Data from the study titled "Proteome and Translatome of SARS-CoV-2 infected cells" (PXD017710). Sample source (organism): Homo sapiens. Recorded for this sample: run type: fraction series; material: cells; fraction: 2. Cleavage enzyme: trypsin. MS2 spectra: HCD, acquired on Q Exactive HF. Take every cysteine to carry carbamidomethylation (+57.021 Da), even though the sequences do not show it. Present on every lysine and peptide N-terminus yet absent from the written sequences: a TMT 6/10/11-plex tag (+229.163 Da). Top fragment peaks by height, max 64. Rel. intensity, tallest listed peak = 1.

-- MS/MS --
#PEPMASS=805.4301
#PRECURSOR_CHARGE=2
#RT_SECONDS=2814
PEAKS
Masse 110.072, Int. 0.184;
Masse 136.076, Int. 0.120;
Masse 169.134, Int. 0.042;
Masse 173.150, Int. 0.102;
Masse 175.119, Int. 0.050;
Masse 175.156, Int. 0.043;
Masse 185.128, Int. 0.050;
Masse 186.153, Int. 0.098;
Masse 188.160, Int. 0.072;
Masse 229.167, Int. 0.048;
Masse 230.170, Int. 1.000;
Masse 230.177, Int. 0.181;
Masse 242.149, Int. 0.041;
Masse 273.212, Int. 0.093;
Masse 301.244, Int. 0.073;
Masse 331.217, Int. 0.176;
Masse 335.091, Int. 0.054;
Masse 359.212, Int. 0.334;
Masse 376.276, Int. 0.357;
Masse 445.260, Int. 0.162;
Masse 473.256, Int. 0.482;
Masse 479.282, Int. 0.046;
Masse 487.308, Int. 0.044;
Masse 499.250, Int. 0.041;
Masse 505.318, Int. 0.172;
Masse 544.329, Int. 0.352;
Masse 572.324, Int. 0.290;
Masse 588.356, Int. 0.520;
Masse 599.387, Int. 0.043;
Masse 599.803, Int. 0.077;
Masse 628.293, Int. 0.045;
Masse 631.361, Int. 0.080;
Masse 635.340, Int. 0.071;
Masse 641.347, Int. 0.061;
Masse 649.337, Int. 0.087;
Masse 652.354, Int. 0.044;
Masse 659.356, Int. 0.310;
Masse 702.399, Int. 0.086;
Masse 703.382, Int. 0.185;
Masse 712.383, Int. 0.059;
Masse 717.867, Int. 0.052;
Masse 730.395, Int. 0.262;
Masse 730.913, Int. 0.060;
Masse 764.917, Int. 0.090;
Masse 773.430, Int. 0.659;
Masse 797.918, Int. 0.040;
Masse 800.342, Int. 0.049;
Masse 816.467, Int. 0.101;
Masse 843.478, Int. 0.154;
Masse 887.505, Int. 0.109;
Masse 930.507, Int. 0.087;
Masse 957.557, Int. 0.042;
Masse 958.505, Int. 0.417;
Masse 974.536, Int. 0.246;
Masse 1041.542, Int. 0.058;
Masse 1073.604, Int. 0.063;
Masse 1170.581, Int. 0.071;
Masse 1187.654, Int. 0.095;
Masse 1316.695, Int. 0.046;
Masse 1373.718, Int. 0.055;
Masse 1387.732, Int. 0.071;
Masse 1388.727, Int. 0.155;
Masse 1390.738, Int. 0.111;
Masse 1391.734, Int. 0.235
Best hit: ENVSALDM(+15.99)EK
Certainty: firm
PTMs: oxidation on M8
Chemical formula: C62[13C]8H118N14[15N]2O24S
Theoretical neutral mass: 1608.8435 Da
Precursor mass error: +1.4 ppm
Intensity explained: 73%
Backbone bonds with an ion: 9 of 9
Source protein: Pinin (PNN, Q9H307)
Residues: 447-456
Taxon: Homo sapiens
Observed mass: 1608.846 Da
Peak labels:
mz,ion
376.28,y1
505.32,y2
652.35,y3
359.21,b1
473.26,b2
572.32,b3
659.36,b4
730.40,b5
843.48,b6
958.51,b7
487.31,y2-H2O
588.36,y3-CH4SO
703.38,y4-CH4SO
816.47,y5-CH4SO
887.51,y6-CH4SO
974.54,y7-CH4SO
1073.60,y8-CH4SO
1187.65,y9-CH4SO
641.35,b4-H2O
712.38,b5-H2O
1041.54,b8-CH4SO
1170.58,b9-CH4SO
331.22,a1
445.26,a2
544.33,a3
631.36,a4
702.40,a5
930.51,a7
773.43,precursor-CH4SO²⁺
230.17,cleaved tag